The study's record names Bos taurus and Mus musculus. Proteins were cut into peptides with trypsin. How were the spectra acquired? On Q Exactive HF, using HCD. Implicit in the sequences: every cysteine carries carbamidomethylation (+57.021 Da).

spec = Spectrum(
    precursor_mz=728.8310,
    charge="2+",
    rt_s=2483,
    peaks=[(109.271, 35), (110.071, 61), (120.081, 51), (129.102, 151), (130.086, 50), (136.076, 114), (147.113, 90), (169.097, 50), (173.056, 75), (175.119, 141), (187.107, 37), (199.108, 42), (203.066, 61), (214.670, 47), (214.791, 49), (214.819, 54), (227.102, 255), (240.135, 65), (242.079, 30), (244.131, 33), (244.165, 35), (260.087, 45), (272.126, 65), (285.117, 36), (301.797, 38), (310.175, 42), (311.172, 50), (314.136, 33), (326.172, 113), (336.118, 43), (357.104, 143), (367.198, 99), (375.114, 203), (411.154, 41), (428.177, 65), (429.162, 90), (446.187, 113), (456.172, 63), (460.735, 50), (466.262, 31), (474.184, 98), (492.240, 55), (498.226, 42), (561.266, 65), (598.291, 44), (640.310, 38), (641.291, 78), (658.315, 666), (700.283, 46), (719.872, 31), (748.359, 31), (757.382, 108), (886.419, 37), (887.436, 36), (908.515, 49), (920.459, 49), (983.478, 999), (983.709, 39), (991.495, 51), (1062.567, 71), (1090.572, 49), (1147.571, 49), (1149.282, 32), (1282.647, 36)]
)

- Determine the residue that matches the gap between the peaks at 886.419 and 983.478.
  The distance between the peaks is 97.059, which fits the residue mass of proline (P), 97.053.

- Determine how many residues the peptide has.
  A total of 14 residues.

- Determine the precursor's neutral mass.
  1455.647 Da; that is (m/z − 1.00728) times 2.

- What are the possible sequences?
  GDSDVPEVPPSSDR
P(correct): 99%
Alternative assignments: none

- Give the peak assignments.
  b2 = 173.06, y1 = 175.12, internal-PE-CO = 199.11, internal-DS = 203.07, internal-PE = 227.10, b3-H2O = 242.08, b3 = 260.09, internal-PSS = 272.13, internal-VPE = 326.17, b4-H2O = 357.10, b4 = 375.11, a5 = 446.19, b5-H2O = 456.17, b5 = 474.18, y9++ = 492.24, y5 = 561.27, y6-H2O = 640.31, y6-NH3 = 641.29, y6 = 658.32, b7 = 700.28, y7 = 757.38, y8 = 886.42, y9 = 983.48

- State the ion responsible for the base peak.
  That's y9 at m/z 983.478, in other words the last 9 residues (PEVPPSSDR), charge 1+.

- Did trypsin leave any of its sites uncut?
  Zero missed sites.